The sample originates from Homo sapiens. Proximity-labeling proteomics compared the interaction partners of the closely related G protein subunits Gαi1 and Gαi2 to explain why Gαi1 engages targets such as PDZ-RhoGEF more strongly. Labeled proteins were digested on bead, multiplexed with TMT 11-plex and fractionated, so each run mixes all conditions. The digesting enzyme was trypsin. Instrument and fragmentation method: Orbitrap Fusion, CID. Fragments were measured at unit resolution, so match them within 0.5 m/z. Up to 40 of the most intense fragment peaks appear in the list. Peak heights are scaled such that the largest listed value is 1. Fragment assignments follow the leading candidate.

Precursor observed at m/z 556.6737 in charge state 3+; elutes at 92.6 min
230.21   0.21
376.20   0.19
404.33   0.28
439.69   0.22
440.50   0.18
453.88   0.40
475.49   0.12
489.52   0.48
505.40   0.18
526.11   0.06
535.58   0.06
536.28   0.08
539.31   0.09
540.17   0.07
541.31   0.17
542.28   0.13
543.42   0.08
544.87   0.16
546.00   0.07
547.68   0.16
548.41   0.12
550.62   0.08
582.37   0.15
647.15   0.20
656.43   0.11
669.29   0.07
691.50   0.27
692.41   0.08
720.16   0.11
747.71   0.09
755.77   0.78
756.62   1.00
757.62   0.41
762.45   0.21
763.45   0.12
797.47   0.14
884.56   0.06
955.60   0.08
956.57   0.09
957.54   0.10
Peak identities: 376.20 (y1); 505.40 (y2); 691.50 (y3); 762.45 (y4); 541.31 (y7++); 404.33 (b3++); 453.88 (b4++); 489.52 (b5++); 582.37 (b6++); 647.15 (b7++); 550.62 (prec-H2O+++); 692.41 (y3 isotope); 763.45 (y4 isotope)
Candidate sequences:
* [TMT6plex]-K[TMT6plex]YGVAWEK[TMT6plex] (confidence 0.99)
Modifications: a TMT 6/10/11-plex tag on the N-terminus, a TMT 6/10/11-plex tag on K1 and a TMT 6/10/11-plex tag on K8
Elemental formula: C71[13C]12H129N14[15N]3O18
Matched intensity: 37%
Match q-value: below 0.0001
Protein match: Delta(14)-sterol reductase LBR (LBR, Q14739)
Measured neutral mass: 1666.999 Da
Residues the ladder does not order: Y2-G3